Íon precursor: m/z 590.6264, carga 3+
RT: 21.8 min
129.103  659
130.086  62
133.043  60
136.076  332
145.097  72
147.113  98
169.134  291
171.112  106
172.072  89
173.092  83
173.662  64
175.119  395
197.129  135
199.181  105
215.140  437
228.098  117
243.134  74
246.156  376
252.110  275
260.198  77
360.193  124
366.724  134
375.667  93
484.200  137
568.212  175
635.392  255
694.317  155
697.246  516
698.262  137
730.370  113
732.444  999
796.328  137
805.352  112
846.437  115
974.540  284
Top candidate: HNSDNEVNGAPVYVVR (confidence 0.99)
PTMs: none | Monoisotopic mass: 1768.8493 Da | Error: +4.6 ppm | Share of listed intensity explained: 58% | Source protein: Phospholipid-transporting ATPase IF (Atp11b, Q6DFW5) | Neutral mass: 1768.857 Da | Residues the ladder does not order: H1-N2, S3-N5, N8-G9, V12-V15
Fragment assignments:
- 732.444: y6
- 697.246: b6
- 175.119: y1
- 136.076: Imm-Y
- 169.134: PV-CO internal
- 974.540: y9
- 252.110: b2
- 635.392: y5
- 568.212: b5
- 484.200: b9^2
- 796.328: b7
- 197.129: PV internal
- 366.724: y6^2
- 360.193: PVY internal
- 172.072: NG internal

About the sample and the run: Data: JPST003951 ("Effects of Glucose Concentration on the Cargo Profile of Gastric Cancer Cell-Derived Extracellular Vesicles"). Taxonomy: Mus musculus. The sample: strain: GAN-KP gastric cancer cells; material: extracellular vesicles from conditioned medium. For digestion, trypsin was used. MS used: Q Exactive.